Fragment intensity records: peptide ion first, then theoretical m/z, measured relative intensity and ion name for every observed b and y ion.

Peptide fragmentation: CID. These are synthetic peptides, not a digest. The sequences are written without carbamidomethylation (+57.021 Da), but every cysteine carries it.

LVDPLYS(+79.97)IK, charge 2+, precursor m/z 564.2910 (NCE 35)
213.160;0.240 = b(2)
328.187;0.300 = b(3)
400.701;0.010 = y(6)^2
425.239;0.010 = b(4)
427.195;0.070 = y(3)
458.215;0.150 = y(7)^2
507.749;0.020 = y(8)^2
538.324;0.040 = b(5)
590.259;0.030 = y(4)
701.387;0.060 = b(6)
703.343;0.030 = y(5)
800.395;0.510 = y(6)
915.422;1.000 = y(7)
1014.491;0.030 = y(8)

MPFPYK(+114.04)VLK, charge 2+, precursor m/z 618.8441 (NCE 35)
229.101;0.030 = b(2)
260.197;0.020 = y(2)
359.265;0.040 = y(3)
376.169;0.580 = b(3)
382.737;0.020 = y(5)^2
431.263;0.170 = y(6)^2
473.222;0.020 = b(4)
504.797;0.960 = y(7)^2
545.791;0.030 = b(8)^2
553.324;0.780 = y(8)^2
601.403;0.070 = y(4)
636.285;0.020 = b(5)
764.466;0.080 = y(5)
861.519;1.000 = y(6)
878.423;0.020 = b(6)
977.491;0.050 = b(7)
1008.588;0.290 = y(7)
1090.575;0.110 = b(8)
1105.641;0.160 = y(8)

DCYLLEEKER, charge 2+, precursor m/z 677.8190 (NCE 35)
276.065;0.180 = b(2)
304.162;0.080 = y(2)
345.674;0.020 = y(5)^2
402.217;0.050 = y(6)^2
432.257;0.190 = y(3)
439.128;0.390 = b(3)
458.759;0.030 = y(7)^2
526.242;0.030 = b(8)^2
540.290;0.230 = y(8)^2
552.212;0.200 = b(4)
561.299;0.310 = y(4)
590.763;0.030 = b(9)^2
620.306;1.000 = y(9)^2
665.296;0.130 = b(5)
690.342;0.570 = y(5)
794.339;0.090 = b(6)
803.426;0.800 = y(6)
916.510;0.550 = y(7)
923.382;0.040 = b(7)
1051.476;0.010 = b(8)
1079.573;0.290 = y(8)
1180.519;0.120 = b(9)

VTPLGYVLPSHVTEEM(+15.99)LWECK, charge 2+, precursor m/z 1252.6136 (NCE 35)
622.265;0.053 = y(4)
631.345;0.088 = b(6)
632.358;0.018 = b(12)^2
730.413;0.123 = b(7)
735.349;0.070 = y(5)
831.369;0.035 = y(13)^2
843.497;0.298 = b(8)
882.385;0.053 = y(6)
885.443;0.035 = b(16)^2
937.445;0.070 = y(15)^2
940.550;0.018 = b(9)
941.985;0.070 = b(17)^2
1011.427;0.088 = y(7)
1018.976;0.035 = y(16)^2
1035.024;0.035 = b(18)^2
1047.487;0.140 = y(17)^2
1099.546;0.105 = b(19)^2
1140.470;0.088 = y(8)
1152.556;0.912 = y(19)^2
1164.641;0.175 = b(11)
1179.561;0.088 = b(20)^2
1203.079;0.123 = y(20)^2
1241.518;0.140 = y(9)
1263.710;0.053 = b(12)
1340.586;0.088 = y(10)
1364.757;0.053 = b(13)
1477.645;0.088 = y(11)
1493.800;0.105 = b(14)
1564.677;0.053 = y(12)
1622.842;0.053 = b(15)
1661.730;1.000 = y(13)
1769.878;0.053 = b(16)
1774.814;0.316 = y(14)
1873.882;0.088 = y(15)
1882.962;0.070 = b(17)

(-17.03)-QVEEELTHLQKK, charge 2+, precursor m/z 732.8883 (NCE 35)
211.108;0.030 = b(2)
275.208;0.160 = y(2)
340.150;0.170 = b(3)
377.732;0.030 = y(6)^2
403.266;0.160 = y(3)
434.274;0.050 = y(7)^2
469.193;0.250 = b(4)
498.795;0.220 = y(8)^2
516.350;0.460 = y(4)
563.317;0.420 = y(9)^2
595.788;0.010 = b(10)^2
598.235;0.380 = b(5)
627.838;0.210 = y(10)^2
653.409;0.790 = y(5)
659.836;0.040 = b(11)^2
677.372;0.010 = y(11)^2
711.320;0.210 = b(6)
754.457;1.000 = y(6)
812.367;0.240 = b(7)
867.541;0.720 = y(7)
949.426;0.370 = b(8)
996.584;0.330 = y(8)
1062.510;0.510 = b(9)
1125.626;0.090 = y(9)
1190.569;0.850 = b(10)
1318.664;0.470 = b(11)